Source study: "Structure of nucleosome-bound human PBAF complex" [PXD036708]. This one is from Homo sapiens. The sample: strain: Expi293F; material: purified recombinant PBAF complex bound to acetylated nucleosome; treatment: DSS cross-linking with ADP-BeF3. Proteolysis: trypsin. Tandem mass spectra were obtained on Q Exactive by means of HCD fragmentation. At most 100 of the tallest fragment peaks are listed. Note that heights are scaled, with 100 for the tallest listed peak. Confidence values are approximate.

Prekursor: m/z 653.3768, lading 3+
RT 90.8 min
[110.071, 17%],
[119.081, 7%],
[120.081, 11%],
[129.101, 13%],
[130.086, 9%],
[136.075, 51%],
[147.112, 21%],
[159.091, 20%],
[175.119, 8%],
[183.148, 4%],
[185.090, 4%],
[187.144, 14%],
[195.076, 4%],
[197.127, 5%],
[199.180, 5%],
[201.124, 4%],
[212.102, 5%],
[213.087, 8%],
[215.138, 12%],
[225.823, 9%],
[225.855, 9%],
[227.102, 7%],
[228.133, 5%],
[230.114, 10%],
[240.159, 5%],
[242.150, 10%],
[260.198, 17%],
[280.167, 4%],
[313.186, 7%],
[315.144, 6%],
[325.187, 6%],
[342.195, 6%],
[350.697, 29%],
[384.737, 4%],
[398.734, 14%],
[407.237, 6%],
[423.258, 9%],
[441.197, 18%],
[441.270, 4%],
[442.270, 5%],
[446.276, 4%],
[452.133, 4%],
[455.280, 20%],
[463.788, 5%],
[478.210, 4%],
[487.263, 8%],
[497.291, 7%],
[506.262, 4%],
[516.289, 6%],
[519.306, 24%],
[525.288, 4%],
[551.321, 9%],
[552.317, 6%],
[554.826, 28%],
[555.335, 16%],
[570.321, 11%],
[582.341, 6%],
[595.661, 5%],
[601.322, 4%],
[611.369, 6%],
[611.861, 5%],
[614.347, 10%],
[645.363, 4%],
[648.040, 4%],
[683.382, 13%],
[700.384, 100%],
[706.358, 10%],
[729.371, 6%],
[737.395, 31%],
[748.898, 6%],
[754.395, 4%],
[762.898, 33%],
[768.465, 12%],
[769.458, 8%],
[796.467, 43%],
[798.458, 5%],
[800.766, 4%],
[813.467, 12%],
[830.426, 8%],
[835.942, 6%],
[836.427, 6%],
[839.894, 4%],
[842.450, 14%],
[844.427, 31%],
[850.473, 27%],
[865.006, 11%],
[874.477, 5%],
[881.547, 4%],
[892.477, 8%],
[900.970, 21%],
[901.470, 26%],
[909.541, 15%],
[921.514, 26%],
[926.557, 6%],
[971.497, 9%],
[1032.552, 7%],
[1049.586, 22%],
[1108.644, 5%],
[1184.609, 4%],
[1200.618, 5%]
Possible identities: {"TQTRPVIIQALWQYIK": "99%"}
Modified residues: none
Elemental formula: C92H148N24O23
Theoretical neutral mass: 1957.1149 Da
Precursor mass error: -3.2 ppm
Intensity explained: 45%
Bonds covered: 12 of 15
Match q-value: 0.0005
Taxon: Homo sapiens
Measured neutral mass: 1957.109 Da
Termini: one end was not made by the enzyme
Order taken from the database: T1-Q2, T3-R4, P5-V6
Peaks accounted for: 147.112 -> y1; 260.198 -> y2; 423.258 -> y3; 551.321 -> y4; 737.395 -> y5; 850.473 -> y6; 921.514 -> y7; 1049.586 -> y8; 525.288 -> y8^2; 865.006 -> y14^2; 230.114 -> b2; 487.263 -> b4; 683.382 -> b6; 342.195 -> b6^2; 796.467 -> b7; 398.734 -> b7^2; 909.541 -> b8; 455.280 -> b8^2; 519.306 -> b9^2; 1108.644 -> b10; 554.826 -> b10^2; 611.369 -> b11^2; 129.101 -> y1-H2O; 130.086 -> y1-NH3; 1032.552 -> y8-NH3; 212.102 -> b2-H2O; 213.087 -> b2-NH3; 446.276 -> b8-H2O^2; 768.465 -> a7; 197.127 -> internal PV; 242.150 -> internal IQ; 313.186 -> internal IQA; 315.144 -> internal WQ; 478.210 -> internal WQY; 136.075 -> Imm-Y; 159.091 -> Imm-W